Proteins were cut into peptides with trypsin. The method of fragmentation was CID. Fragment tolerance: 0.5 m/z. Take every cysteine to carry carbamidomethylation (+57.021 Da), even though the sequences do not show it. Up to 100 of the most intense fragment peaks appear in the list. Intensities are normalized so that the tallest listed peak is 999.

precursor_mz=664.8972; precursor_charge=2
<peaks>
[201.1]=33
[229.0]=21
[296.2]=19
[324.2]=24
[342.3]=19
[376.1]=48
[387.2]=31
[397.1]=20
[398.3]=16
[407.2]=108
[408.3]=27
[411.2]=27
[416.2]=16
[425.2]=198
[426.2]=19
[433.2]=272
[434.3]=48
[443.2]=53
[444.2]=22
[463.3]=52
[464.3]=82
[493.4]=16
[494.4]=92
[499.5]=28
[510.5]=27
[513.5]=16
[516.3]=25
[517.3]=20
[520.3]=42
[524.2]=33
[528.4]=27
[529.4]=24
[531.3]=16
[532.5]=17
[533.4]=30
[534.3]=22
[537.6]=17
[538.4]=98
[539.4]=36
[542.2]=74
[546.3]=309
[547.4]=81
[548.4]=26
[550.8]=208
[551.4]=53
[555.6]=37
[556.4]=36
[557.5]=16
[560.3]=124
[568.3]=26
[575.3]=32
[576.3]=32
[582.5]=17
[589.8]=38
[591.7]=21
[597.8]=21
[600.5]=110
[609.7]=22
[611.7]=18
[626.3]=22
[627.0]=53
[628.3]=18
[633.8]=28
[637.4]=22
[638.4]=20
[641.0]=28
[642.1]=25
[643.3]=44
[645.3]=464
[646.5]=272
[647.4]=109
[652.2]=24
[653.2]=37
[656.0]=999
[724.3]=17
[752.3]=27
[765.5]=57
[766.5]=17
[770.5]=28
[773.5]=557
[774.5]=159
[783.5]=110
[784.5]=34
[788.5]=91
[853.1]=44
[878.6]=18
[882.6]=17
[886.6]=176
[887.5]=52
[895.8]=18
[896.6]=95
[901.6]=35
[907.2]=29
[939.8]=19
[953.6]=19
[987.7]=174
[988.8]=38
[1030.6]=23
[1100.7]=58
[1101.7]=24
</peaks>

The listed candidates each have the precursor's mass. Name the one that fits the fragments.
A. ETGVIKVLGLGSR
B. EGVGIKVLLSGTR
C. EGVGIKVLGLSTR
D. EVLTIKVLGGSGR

EVLTIKVLGGSGR, option D. Matched b and y ion counts: 4 for A, 6 for B, 7 for C and 20 for D.

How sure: 99%
Fragment matches:
a2+: 201.1
b3-H2O+: 324.2
y4+: 376.1
y8++: 387.2
b4-H2O+: 425.2
b4-H2O+ 13C: 426.2
y5+: 433.2
y5+ 13C: 434.3
b4+: 443.2
b4+ 13C: 444.2
y10++: 494.4
b5-H2O+: 538.4
b5-H2O+ 13C: 539.4
y6+: 546.3
y6+ 13C: 547.4
y11++: 550.8
y12++: 600.5
y7+: 645.3
parent-H2O++: 656.0
b7-H2O+: 765.5
y8+: 773.5
y8+ 13C: 774.5
b7+: 783.5
b7+ 13C: 784.5
y9+: 886.6
y9+ 13C: 887.5
b8+: 896.6
b9+: 953.6
y10+: 987.7
y10+ 13C: 988.8
y11+: 1100.7
y11+ 13C: 1101.7